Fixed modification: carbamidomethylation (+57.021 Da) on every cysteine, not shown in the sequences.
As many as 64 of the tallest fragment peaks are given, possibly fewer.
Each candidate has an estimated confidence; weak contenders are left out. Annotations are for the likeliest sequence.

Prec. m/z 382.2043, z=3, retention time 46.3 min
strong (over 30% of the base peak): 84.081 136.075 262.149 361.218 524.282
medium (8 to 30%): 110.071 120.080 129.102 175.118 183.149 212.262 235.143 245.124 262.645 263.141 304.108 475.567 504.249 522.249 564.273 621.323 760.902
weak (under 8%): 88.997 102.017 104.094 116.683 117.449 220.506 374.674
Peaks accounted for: 84.081 is immonium K-NH3; 136.075 is immonium Y; 175.118 is y1; 245.124 is y2-NH3; 262.149 is y2; 262.645 is y4^2; 361.218 is y3; 504.249 is b4-H2O; 522.249 is b4; 524.282 is y4; 621.323 is b5
Proposed peptide: KYETVYVSR (prob. 99%)
PTMs: none

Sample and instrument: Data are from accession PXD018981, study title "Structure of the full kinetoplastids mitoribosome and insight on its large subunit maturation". Species in the dataset: Leishmania tarentolae and Trypanosoma cruzi cruzi. Proteolysis: trypsin. The spectra were recorded on Q Exactive.